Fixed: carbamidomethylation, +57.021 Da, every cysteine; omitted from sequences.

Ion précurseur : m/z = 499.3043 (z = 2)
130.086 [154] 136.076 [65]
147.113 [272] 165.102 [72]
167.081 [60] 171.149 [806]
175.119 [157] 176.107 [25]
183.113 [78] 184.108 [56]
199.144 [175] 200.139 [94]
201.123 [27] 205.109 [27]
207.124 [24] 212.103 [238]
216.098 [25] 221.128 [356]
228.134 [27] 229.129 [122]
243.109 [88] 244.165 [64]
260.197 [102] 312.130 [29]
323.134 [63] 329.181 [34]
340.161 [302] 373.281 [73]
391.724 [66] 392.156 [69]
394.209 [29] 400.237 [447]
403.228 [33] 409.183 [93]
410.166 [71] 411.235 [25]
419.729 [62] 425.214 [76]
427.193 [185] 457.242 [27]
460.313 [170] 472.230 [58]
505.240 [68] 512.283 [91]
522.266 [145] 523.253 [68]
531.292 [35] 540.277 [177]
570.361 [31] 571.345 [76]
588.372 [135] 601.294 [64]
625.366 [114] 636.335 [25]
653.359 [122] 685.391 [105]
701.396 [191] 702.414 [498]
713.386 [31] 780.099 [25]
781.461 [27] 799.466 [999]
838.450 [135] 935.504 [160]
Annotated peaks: 147.113 -> y1 +K | 260.197 -> y2 +L | 373.281 -> y3 +L | 460.313 -> y4 +S | 588.372 -> y5 +Q | 702.414 -> y6 +N | 799.466 -> y7 +P | 400.237 -> y7^2 | 199.144 -> b2 +VV | 130.086 -> y1-NH3 | 570.361 -> y5-H2O | 571.345 -> y5-NH3 | 685.391 -> y6-NH3 | 781.461 -> y7-H2O | 391.724 -> y7-NH3^2 | 171.149 -> a2 | 183.113 -> SL-H2O internal | 184.108 -> PN-CO internal | 201.123 -> SL internal | 212.103 -> PN internal | 216.098 -> QS internal | 243.109 -> NQ internal | 329.181 -> QSL internal | 340.161 -> PNQ internal | 427.193 -> PNQS internal | 540.277 -> PNQSL internal | 653.359 -> PNQSLL internal
First choice: VVPNQSLLK - 99%
Calculated monoisotopic mass: 996.5968 Da | Mass error: -2.7 ppm | Share of listed intensity explained: 66% | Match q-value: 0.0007 | Precursor neutral mass: 996.594 Da | Order not fixed by the main ion series: none

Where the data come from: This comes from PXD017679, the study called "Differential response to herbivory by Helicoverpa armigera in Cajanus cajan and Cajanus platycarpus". Sample species: Cajanus cajan. Sample details: material: leaf. The digesting enzyme was trypsin. Acquisition was done on Q Exactive HF.